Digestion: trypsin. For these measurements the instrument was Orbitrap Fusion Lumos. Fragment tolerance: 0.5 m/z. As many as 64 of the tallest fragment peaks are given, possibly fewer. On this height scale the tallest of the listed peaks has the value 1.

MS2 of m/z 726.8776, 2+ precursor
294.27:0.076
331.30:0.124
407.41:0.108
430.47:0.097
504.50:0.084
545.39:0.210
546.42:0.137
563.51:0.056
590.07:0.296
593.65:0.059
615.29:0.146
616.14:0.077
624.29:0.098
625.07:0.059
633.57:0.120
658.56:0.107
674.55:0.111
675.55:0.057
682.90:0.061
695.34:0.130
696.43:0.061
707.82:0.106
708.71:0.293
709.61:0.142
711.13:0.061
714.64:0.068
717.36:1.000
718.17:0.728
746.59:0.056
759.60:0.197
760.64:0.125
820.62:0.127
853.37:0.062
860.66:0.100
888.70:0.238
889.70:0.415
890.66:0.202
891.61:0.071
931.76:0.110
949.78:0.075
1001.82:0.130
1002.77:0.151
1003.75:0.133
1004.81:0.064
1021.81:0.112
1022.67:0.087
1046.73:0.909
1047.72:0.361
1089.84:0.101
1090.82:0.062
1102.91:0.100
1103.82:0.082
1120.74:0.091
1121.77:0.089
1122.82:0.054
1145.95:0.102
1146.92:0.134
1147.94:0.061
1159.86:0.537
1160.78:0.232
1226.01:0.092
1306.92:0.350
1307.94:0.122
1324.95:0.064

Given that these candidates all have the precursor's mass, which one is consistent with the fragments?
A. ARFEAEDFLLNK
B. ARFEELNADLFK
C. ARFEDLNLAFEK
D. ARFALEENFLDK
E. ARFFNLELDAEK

Best fit: B
Matched b and y fragment ions: 4 for A, 16 for B, 4 for C, 4 for D and 3 for E.

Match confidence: 99%
Matched peaks: y2 = 294.27 | y3 = 407.41 | b4 = 504.50 | y5 = 593.65 | b5 = 633.57 | y6 = 707.82 | b6 = 746.59 | y7 = 820.62 | b7 = 860.66 | b8 = 931.76 | y8 = 949.78 | b9 = 1046.73 | b9 isotope = 1047.72 | b10 = 1159.86 | b10 isotope = 1160.78 | y10 = 1226.01 | b11 = 1306.92 | b11 isotope = 1307.94